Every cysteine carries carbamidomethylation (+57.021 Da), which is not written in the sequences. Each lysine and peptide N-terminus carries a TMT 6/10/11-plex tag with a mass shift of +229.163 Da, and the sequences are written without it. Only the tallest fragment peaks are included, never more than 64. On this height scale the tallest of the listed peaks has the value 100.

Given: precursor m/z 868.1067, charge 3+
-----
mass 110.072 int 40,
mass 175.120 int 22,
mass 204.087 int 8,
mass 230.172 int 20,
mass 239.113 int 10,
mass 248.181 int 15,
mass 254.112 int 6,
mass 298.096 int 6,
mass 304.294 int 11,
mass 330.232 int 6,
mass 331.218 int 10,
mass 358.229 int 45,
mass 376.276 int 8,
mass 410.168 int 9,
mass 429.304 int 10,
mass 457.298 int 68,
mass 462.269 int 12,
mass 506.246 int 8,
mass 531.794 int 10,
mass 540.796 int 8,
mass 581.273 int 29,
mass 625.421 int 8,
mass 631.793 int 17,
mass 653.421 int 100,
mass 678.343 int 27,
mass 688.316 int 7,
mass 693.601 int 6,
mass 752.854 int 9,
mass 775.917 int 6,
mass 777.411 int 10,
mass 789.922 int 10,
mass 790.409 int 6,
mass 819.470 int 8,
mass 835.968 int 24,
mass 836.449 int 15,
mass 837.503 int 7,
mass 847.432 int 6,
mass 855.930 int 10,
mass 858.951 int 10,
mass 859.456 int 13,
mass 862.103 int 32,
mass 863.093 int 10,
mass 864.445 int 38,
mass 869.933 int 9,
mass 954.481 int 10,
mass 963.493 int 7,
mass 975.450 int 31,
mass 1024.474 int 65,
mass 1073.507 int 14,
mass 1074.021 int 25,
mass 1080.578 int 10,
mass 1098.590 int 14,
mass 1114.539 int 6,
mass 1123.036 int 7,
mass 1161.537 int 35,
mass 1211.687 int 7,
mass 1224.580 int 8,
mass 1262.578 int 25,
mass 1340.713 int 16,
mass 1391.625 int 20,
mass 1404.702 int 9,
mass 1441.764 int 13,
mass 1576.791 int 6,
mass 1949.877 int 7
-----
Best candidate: QVPVPSSSSLETHCSVSESVTR (prob. 99%)
Formula: C105[13C]4H181N30[15N]O40S | Monoisotopic mass: 2601.2907 Da | Mass error: +2.9 ppm | Bonds covered: 15 of 21 | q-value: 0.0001 | From protein: Aminoacyl tRNA synthetase complex-interacting multifunctional protein 1 (Aimp1, Q4G079) | Organism: Rattus norvegicus | Stretches of unproven order: P3-V4, P5-S6, S17-E18, V20-T21
What each peak is:
110.072	immonium H
175.120	y1
230.172	whole tag
239.113	int TH
298.096	int HC
330.232	a1
358.229	b1
429.304	a2
457.298	b2
462.269	y4
581.273	y10(2+)
625.421	a4
631.793	y11(2+)
653.421	b4
678.343	y6
752.854	y13(2+)
777.411	y7
789.922	b13(2+)
837.503	b6
862.103	prec-H2O(3+)
864.445	y8
869.933	b14(2+)
954.481	b16-NH3(2+)
975.450	y18(2+)
1024.474	y9
1073.507	y20(2+)
1080.578	b9-H2O
1098.590	b9
1114.539	b19(2+)
1123.036	y21(2+)
1161.537	y10
1211.687	b10
1262.578	y11
1340.713	b11
1391.625	y12
1441.764	b12
1949.877	y18

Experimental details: Sample species: Rattus norvegicus. Digestion was done with trypsin. Instrument: Q Exactive HF, HCD.